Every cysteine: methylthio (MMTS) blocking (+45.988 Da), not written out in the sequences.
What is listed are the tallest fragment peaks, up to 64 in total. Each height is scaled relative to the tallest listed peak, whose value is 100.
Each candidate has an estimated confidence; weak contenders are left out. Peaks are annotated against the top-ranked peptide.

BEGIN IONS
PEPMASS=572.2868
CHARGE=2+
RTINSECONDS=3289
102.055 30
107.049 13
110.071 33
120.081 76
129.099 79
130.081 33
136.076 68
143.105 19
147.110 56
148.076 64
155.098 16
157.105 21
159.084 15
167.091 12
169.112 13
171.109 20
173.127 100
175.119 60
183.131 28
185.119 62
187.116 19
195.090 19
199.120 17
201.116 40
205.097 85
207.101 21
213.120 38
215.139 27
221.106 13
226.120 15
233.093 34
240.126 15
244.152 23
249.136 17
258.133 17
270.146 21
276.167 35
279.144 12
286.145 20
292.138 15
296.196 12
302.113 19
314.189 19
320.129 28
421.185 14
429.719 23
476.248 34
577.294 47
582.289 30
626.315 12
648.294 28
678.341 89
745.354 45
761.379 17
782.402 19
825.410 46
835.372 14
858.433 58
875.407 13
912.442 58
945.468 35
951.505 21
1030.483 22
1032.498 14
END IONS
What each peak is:
| m/z | ion |
|---|---|
| 175.12 | y1 +R |
| 276.17 | y2 +T |
| 648.29 | y5 +QED |
| 761.38 | y6 +L |
| 858.43 | y7 +P |
| 429.72 | y7(2+) |
| 1030.48 | y9 +GD |
| 102.06 | imm E |
Call: IGDPLQEDTR
Posterior probability: 0.90
Theoretical neutral mass: 1142.5568 Da; Mass error: +2.0 ppm; Matched intensity: 13%; Protein match: Aldehyde dehydrogenase 9 family member A1 (ALDH9A1, A0A8V0Y9P9); Location: 402-411; Order taken from the database: G2-D3, Q6-D8

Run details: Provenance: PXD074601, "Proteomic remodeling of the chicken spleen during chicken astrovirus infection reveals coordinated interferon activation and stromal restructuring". The sample material stems from Gallus gallus. Sample conditions: strain: specific-pathogen-free White Leghorn; material: spleen; time: 4 days post-infection. Enzyme: trypsin. MS instrument: Q Exactive.